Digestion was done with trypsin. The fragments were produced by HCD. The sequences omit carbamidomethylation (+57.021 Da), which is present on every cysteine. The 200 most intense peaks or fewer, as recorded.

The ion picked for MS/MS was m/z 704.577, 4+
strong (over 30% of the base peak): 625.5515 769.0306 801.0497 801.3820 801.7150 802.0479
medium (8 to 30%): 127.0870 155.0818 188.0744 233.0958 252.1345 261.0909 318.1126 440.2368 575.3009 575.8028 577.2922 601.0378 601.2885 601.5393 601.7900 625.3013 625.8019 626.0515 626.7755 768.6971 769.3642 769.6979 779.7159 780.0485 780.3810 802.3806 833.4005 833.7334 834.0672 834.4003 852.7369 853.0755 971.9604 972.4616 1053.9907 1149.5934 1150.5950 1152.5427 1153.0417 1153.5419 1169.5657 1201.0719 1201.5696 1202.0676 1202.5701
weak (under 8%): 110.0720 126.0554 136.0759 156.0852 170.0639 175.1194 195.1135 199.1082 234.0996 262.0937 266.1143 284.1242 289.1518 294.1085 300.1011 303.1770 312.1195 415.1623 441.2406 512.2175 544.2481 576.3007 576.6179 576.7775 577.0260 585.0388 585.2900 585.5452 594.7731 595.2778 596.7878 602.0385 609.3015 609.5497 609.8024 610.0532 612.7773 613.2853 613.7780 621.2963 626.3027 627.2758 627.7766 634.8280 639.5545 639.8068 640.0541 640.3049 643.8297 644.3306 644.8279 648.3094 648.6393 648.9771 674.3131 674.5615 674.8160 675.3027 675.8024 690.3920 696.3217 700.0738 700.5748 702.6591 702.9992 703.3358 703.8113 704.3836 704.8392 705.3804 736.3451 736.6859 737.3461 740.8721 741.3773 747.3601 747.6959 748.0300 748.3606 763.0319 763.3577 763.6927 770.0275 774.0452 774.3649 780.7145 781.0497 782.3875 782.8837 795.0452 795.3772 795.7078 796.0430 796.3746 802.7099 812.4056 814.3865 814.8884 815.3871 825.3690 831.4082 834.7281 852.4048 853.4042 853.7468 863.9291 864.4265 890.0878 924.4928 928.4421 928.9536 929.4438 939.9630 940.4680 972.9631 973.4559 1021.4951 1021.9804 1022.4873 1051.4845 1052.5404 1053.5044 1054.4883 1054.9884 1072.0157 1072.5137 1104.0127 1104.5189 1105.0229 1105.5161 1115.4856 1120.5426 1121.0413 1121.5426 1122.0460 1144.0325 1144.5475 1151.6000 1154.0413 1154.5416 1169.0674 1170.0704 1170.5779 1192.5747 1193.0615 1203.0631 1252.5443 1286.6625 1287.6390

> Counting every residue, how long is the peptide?
It has 25 residues.

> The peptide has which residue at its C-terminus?
Arginine, written R.

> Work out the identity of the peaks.
y_1 +R at 175.12; y_2 +Q at 303.18; y_3 +H at 440.24; y_4 +H at 577.29; y_4^2+ at 289.15; y_9 at 1052.54; y_10 +P at 1149.59; y_10^2+ at 575.30; y_11 +H at 1286.66; y_11^2+ at 643.83; y_13^2+ +GH at 740.87; y_14^2+ +M[Oxidation] at 814.39; y_15^2+ +V at 863.93; y_16^2+ +E at 928.44; y_17^2+ +S at 971.96; y_17^3+ at 648.31; y_18^3+ +Y at 702.66; y_19^2+ +T at 1104.01; y_19^3+ at 736.35; y_20^2+ +P at 1152.54; y_20^3+ at 768.70; y_21^2+ +P at 1201.07; y_21^3+ at 801.05; y_22^3+ +P at 833.40; y_22^4+ at 625.30; y_23^3+ +G at 852.40; y_23^4+ at 639.55; b_2 +ME at 261.09; b_3 +G at 318.11; b_4 +P at 415.16; b_5 +P at 512.22; y_11-H2O^2+ at 634.83; y_14-CH4SO^2+ at 782.39; y_17-CH4SO^2+ at 939.96; y_19-CH4SO^2+ at 1072.02; y_20-CH4SO^2+ at 1120.54; y_20-NH3^2+ at 1144.03; y_21-CH4SO^2+ at 1169.07; b_3-H2O at 300.10; a_2 at 233.10; parent-H2O^4+ at 700.07; internal-GP-CO at 127.09; internal-GP at 155.08; internal-PP at 195.11; internal-PT at 199.11; internal-GPP at 252.13; internal-EGP-H2O at 266.11; internal-EGP at 284.12; internal-PPTYSE at 675.30; immonium H at 110.07; immonium Y at 136.08; internal-GP 13C at 156.09; a_2 13C at 234.10; b_2 13C at 262.09; y_3 13C at 441.24; y_10^2+ 13C at 575.80; y_10^2+ 13C2 at 576.30; y_22^4+ 13C at 625.55; y_22^4+ 13C2 at 625.80; y_22^4+ 13C3 at 626.05; y_23^4+ 13C at 639.81; y_23^4+ 13C2 at 640.05; y_23^4+ 13C3 at 640.30; y_11^2+ 13C at 644.33; y_11^2+ 13C2 at 644.83; y_17^3+ 13C at 648.64; y_17^3+ 13C2 at 648.98; y_18^3+ 13C at 703.00; y_18^3+ 13C2 at 703.34; y_19^3+ 13C at 736.69; y_13^2+ 13C at 741.38; y_20^3+ 13C at 769.03; y_20^3+ 13C2 at 769.36; y_20^3+ 13C3 at 769.70; y_14-CH4SO^2+ 13C at 782.88; y_21^3+ 13C at 801.38; y_21^3+ 13C2 at 801.72; y_21^3+ 13C3 at 802.05; y_14^2+ 13C at 814.89; y_14^2+ 13C2 at 815.39; y_22^3+ 13C at 833.73; y_22^3+ 13C2 at 834.07; y_22^3+ 13C3 at 834.40; y_23^3+ 13C at 852.74; y_23^3+ 13C2 at 853.08; y_23^3+ 13C3 at 853.40; y_15^2+ 13C at 864.43; y_17-CH4SO^2+ 13C at 940.47; y_17^2+ 13C at 972.46; y_17^2+ 13C2 at 972.96; y_19-CH4SO^2+ 13C at 1072.51; y_19^2+ 13C at 1104.52; y_19^2+ 13C2 at 1105.02; y_19^2+ 13C3 at 1105.52; y_20-CH4SO^2+ 13C at 1121.04; y_20-CH4SO^2+ 13C2 at 1121.54; y_20-CH4SO^2+ 13C3 at 1122.05; y_10 13C at 1150.60; y_10 13C2 at 1151.60; y_20^2+ 13C at 1153.04; y_20^2+ 13C2 at 1153.54; y_20^2+ 13C3 at 1154.04; y_21-CH4SO^2+ 13C at 1169.57; y_21-CH4SO^2+ 13C2 at 1170.07; y_21-CH4SO^2+ 13C3 at 1170.58; y_21^2+ 13C at 1201.57; y_21^2+ 13C2 at 1202.07; y_21^2+ 13C3 at 1202.57

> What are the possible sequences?
* MEGPPPTYSEVM[Oxidation]GHHPGASFLHHQR: very high